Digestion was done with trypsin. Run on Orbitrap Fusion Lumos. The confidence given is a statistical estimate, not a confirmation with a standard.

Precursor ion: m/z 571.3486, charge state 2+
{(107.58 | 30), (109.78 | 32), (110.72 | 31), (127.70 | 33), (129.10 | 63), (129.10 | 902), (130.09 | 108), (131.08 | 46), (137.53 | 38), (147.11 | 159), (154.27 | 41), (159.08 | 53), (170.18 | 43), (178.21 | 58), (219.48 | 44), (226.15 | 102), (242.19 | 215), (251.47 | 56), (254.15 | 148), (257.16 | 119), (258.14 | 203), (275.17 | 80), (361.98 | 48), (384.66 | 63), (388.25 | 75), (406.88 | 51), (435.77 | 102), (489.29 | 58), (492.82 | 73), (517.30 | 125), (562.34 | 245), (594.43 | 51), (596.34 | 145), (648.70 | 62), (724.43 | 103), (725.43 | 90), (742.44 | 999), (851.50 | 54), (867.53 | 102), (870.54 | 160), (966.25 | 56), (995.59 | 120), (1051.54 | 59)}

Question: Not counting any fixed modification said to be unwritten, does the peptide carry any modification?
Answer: The answer is no.

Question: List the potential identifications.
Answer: GTLKPKEIQK
ID confidence: very strong

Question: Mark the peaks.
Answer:
y(1)-H2O: 129.10
y(1)-NH3: 130.09
a(2): 131.08
y(1): 147.11
b(2): 159.08
internal KP: 226.15
internal LK: 242.19
b(3)-H2O: 254.15
y(2)-H2O: 257.16
y(2)-NH3: 258.14
y(2): 275.17
y(3): 388.25
y(7)^2: 435.77
b(9)-H2O^2: 489.29
y(4): 517.30
precursor-H2O^2: 562.34
internal PKEIQ: 596.34
y(6)-H2O: 724.43
y(6): 742.44
b(8): 867.53
y(7): 870.54
b(9): 995.59

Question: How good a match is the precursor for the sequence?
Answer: Against the calculated m/z of 571.3506, the error is -3.5 ppm.

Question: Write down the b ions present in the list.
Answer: b2, b8 and b9.